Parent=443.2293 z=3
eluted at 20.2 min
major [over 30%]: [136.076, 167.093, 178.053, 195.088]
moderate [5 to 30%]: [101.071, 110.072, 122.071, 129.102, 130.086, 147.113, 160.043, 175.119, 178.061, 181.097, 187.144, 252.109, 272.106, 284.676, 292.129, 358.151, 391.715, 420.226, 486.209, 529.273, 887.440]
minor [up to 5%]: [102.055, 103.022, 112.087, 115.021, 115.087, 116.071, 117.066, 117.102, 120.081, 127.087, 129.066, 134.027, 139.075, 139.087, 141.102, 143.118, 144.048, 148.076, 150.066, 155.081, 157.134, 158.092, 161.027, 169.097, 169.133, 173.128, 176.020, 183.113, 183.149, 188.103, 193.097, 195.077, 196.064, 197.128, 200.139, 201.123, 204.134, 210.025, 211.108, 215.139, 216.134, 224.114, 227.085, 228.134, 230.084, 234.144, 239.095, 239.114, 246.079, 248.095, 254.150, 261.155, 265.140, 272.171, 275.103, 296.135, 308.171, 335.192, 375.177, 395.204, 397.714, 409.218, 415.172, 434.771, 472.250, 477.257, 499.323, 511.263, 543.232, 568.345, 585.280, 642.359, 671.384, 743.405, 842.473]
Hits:
#1 GHYQVTIH(cam)TSK	0.90
Mass error: -1.5 ppm; Share of listed intensity explained: 36%; Backbone bonds with an ion: 9 of 10; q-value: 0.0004; Precursor neutral mass: 1326.666 Da
What each peak is: 101.071 immonium Q, 110.072 immonium H, 129.102 y1-H2O, 130.086 y1-NH3, 136.076 immonium Y, 147.113 y1, 167.093 a2, 195.088 b2, 216.134 y2-H2O, 234.144 y2, 265.140 y4++, 335.192 y3, 358.151 b3, 409.218 int(TIH(cam)), 477.257 y8-NH3++, 486.209 b4, 511.263 y4-H2O, 529.273 y4, 585.280 b5, 642.359 y5, 743.405 y6, 842.473 y7

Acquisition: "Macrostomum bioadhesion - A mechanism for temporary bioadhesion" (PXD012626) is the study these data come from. The biological source of the sample is Macrostomum lignano. Conditions of this sample: strain: DV1; material: adhesive footprints. Proteins were cut into peptides with trypsin. Fragmentation by HCD; spectra measured on Q Exactive.